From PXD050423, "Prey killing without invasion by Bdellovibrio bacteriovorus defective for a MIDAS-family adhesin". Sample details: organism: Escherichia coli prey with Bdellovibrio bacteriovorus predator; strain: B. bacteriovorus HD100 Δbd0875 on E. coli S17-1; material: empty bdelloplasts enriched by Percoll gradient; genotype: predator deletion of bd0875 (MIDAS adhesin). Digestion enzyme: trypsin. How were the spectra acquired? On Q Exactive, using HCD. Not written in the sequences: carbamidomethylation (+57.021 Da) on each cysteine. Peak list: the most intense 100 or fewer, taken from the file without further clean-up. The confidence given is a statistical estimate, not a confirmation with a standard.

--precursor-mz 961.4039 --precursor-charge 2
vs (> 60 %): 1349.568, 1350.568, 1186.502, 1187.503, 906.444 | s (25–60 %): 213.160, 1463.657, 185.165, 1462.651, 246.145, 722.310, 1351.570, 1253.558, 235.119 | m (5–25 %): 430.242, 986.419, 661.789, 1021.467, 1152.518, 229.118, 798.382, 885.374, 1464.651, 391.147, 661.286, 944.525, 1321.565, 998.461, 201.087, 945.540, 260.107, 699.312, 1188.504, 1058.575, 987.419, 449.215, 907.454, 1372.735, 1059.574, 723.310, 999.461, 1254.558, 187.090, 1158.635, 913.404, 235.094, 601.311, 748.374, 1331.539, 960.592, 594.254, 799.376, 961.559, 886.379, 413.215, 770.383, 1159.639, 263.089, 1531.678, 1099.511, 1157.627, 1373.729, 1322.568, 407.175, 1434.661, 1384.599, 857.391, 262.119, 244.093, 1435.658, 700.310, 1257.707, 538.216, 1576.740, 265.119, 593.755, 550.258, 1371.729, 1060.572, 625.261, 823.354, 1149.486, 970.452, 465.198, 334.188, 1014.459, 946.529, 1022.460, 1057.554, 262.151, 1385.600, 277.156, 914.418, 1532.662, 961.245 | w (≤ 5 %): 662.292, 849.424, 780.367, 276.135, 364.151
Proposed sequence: MMQFMTMDGTFGNPASR (confidence 99%)
PTMs: none | Molecular formula: C80H124N22O25S4 | Calculated mass: 1920.7991 Da | Explained intensity: 19% | Cleavages seen: 12 of 16 | Residues whose order the peaks leave open: G12-N13, P14-A15, S16-R17
Peaks accounted for: 235.094 a2, 262.151 y2, 263.089 b2, 391.147 b3, 407.175 internal-MQF, 413.215 y4-NH3, 430.242 y4, 538.216 b4, 601.311 y6, 748.374 y7, 849.424 y8, 906.444 y9, 907.454 y9 isotope, 1021.467 y10, 1152.518 y11, 1253.558 y12, 1254.558 y12 isotope, 1384.599 y13, 1385.600 y13 isotope, 1531.678 y14